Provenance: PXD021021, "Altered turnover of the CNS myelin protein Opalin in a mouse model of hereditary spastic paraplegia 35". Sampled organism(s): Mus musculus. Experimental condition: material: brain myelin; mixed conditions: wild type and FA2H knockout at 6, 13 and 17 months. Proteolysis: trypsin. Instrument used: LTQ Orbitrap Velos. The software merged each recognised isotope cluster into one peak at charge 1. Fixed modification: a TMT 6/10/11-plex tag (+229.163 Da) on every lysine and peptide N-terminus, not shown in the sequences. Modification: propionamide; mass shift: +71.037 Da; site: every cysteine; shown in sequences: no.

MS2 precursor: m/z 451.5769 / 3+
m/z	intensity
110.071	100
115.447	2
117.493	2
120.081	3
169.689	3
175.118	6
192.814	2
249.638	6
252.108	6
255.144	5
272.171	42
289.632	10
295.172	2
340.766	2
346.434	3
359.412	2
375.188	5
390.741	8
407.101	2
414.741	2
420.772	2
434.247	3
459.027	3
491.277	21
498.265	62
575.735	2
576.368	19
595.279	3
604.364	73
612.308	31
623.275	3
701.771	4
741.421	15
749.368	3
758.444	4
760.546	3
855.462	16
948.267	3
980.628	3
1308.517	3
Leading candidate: GFGLHNPEPR
Confidence: 0.90
Formula: C58[13C]4H94N17[15N]O16; Calculated mass: 1351.7200 Da; Intensity explained: 85%; Cleavages seen: 6 of 9; Source protein: Inactive dipeptidyl peptidase 10 (Dpp10, Q6NXK7); Taxon: Mus musculus; Order not fixed by the main ion series: G1-G3, P7-E8
Peak identities: 110.071 -> Imm-H; 120.081 -> Imm-F; 175.118 -> y(1); 249.638 -> y(4)++; 252.108 -> int(HN); 255.144 -> y(2)-NH3; 272.171 -> y(2); 375.188 -> y(6)++; 491.277 -> b(3); 498.265 -> y(4); 576.368 -> a(4); 595.279 -> y(5)-NH3; 604.364 -> b(4); 612.308 -> y(5); 741.421 -> b(5); 749.368 -> y(6); 855.462 -> b(6)